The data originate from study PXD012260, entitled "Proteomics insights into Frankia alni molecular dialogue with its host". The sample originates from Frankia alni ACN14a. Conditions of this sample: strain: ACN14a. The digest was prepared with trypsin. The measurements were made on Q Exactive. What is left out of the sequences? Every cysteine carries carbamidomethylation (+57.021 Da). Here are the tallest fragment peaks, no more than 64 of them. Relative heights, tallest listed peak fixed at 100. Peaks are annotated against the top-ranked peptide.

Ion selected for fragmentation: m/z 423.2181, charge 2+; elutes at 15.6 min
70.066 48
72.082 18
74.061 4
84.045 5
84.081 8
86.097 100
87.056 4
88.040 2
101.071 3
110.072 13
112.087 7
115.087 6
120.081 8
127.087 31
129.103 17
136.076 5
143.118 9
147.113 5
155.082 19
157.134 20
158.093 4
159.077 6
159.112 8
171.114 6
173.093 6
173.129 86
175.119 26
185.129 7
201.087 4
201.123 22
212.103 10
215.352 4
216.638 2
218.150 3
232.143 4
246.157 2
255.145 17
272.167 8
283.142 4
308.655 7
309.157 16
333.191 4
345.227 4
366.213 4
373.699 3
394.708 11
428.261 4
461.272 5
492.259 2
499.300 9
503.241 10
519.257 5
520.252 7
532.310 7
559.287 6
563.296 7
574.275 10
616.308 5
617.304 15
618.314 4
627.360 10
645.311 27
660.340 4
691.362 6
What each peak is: 70.07 [imm(P)]; 86.10 [imm(L/I)]; 112.09 [imm(R-NH3)]; 127.09 [a2+]; 143.12 [IG-CO internal]; 155.08 [b2+]; 158.09 [y1-NH3+]; 171.11 [IG internal]; 175.12 [y1+]; 212.10 [b3+]; 232.14 [y2+]; 255.15 [a4+]; 283.14 [b4+]; 309.16 [y6-NH3++]; 345.23 [y3+]; 394.71 [y8++]; 428.26 [y4-CH4SO+]; 492.26 [y4+]; 499.30 [y5-CH4SO+]; 563.30 [y5+]; 617.30 [y6-NH3+]; 627.36 [y7-CH4SO+]; 691.36 [y7+]
Best match: GPGAAM[Oxidation]IGR - firm
Formula: C34H60N12O11S | Theoretical neutral mass: 844.4225 Da | Precursor mass error: -1.0 ppm | Matched intensity: 49% | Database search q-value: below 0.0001 | From protein: Uncharacterized protein (FRAAL5860, Q0RDH7) | Residues: 51-59 | Precursor neutral mass: 844.422 Da | Order taken from the database: none